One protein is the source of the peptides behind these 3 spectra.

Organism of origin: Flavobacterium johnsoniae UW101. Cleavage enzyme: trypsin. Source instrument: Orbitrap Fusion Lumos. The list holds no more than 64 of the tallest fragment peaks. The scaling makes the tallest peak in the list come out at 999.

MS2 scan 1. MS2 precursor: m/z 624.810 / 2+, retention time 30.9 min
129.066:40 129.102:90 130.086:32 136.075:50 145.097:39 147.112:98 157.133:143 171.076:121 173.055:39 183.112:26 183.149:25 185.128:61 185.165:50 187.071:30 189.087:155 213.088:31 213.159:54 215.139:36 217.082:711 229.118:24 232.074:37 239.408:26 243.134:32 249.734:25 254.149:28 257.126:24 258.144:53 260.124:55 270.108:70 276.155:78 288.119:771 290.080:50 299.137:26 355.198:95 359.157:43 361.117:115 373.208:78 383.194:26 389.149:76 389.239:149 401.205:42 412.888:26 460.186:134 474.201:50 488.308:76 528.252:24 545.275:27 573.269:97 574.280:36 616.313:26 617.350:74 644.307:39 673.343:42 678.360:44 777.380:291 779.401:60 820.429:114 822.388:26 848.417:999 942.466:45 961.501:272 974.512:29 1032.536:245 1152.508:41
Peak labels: y(1) +K at 147.112, y(2) +E at 276.155, y(3) +L at 389.239, y(4) +V at 488.308, y(5) +E at 617.350, y(6) +C[Carbamidomethyl] at 777.380, y(7) +A at 848.417, y(8) +I at 961.501, y(9) +A at 1032.536, y(10)^2+ +D at 574.280, b(2) +TD at 217.082, b(3) +A at 288.119, b(4) +I at 401.205, y(1)-18 at 129.102, y(1)-17 at 130.086, y(2)-18 at 258.144, b(3)-18 at 270.108, b(4)-18 at 383.194, a(2) at 189.087, a(3) at 260.124, a(4) at 373.208, int AI-28 at 157.133, int AI at 185.128, int VL-28 at 185.165, int DA at 187.071, int VL at 213.159, int LE-28 at 215.139, int EV at 229.118, int AC[Carbamidomethyl] at 232.074, int LE at 243.134, int C[Carbamidomethyl]E at 290.080, int AC[Carbamidomethyl]E at 361.117, int C[Carbamidomethyl]EV at 389.149, int AC[Carbamidomethyl]EV at 460.186, int IAC[Carbamidomethyl]E at 474.201
What it could be: {"TDAIAC[Carbamidomethyl]EVLEK": "99%"}

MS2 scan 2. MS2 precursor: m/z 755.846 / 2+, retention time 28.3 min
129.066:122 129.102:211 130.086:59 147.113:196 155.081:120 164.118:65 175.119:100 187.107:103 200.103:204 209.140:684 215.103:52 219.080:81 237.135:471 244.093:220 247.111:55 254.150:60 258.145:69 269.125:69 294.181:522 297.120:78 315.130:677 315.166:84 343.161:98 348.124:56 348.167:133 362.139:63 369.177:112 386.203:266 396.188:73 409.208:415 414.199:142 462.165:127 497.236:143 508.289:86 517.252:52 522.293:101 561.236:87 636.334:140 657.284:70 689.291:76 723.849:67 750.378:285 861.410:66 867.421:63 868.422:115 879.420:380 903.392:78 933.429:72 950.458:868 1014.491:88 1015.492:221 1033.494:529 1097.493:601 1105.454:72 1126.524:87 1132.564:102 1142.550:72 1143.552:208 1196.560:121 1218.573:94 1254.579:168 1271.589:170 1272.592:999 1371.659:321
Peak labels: y(1) +K at 147.113, y(2) +F at 294.181, y(3) +D at 409.208, y(4) +I at 522.293, y(5) +N at 636.334, y(6) +N at 750.378, y(7) +E at 879.420, y(8) +A at 950.458, y(9) +M[Oxidation] at 1097.493, y(10) +V at 1196.560, b(2) +AG at 129.066, b(3) +A at 200.103, b(4) +D at 315.130, b(5) +V at 414.199, b(6) +M[Oxidation] at 561.236, y(1)-18 at 129.102, y(1)-17 at 130.086, y(7)-18 at 861.410, y(8)-17 at 933.429, y(9)-64 at 1033.494, y(10)-64 at 1132.564, b(4)-18 at 297.120, b(5)-18 at 396.188, b(6)-64 at 497.236, a(5) at 386.203, precursor-64^2+ at 723.849, int DV-28 at 187.107, int DV at 215.103, int M[Oxidation]A at 219.080, int EN at 244.093, int VM[Oxidation] at 247.111, int NID at 343.161, int M[Oxidation]AE at 348.124, int DVM[Oxidation] at 362.139, int M[Oxidation]AEN at 462.165
What it could be: {"AGADVM[Oxidation]AENNIDFK": "99%"}
Probably co-isolated: HVEQFTEEGYLR, charge 2, m/z 754.36; its peaks: y(1) at 175.119, b(2) at 237.135, y(4) at 508.289, y(7) at 867.421, y(8) at 1014.491, y(9) at 1142.550, y(10) at 1271.589

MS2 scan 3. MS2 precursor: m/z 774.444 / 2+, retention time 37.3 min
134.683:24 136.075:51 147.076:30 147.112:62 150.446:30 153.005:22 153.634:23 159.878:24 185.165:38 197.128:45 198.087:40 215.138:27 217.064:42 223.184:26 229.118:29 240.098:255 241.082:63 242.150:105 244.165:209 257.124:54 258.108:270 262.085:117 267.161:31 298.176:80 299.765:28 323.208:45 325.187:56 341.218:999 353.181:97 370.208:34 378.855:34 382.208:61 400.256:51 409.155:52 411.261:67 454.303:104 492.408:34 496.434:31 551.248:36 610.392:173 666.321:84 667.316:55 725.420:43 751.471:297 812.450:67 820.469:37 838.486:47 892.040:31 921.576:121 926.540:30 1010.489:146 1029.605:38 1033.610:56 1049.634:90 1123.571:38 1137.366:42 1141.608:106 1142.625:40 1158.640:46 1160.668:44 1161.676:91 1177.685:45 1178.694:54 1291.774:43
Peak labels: y(1) +K at 147.112, y(2) +P at 244.165, y(3) +P at 341.218, y(4) +L at 454.303, y(7) +PSI at 751.471, y(9) +GI at 921.576, y(10) +Q at 1049.634, y(11) +Q at 1177.685, b(2) +EQ at 258.108, y(3)-18 at 323.208, y(11)-17 at 1160.668, b(2)-18 at 240.098, b(2)-17 at 241.082, b(3)-18 at 353.181, b(6)-18 at 666.321, int QI at 242.150, int QQ at 257.124, int IPS at 298.176, int QIQ at 370.208, int IPSI at 411.261, y(11) isotope at 1178.694
What it could be: {"EQIQQGIPSILPPK": "99%"}
Probably co-isolated: M[Oxidation]NFSELSDPLGPVK, charge 2, m/z 775.38; its peaks: b(2) at 262.085, y(4) at 400.256, b(3) at 409.155, y(6) at 610.392, y(7) at 725.420, y(8) at 812.450, y(11) at 1141.608

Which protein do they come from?
Urocanate hydratase (hutU, A5FIN3).

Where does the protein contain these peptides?
EQIQQGIPSILPPK (5-18), AGADVMAENNIDFK (406-419), TDAIACEVLEK (455-465).

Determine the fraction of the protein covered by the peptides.
Out of 658 residues, 39; that is 6%.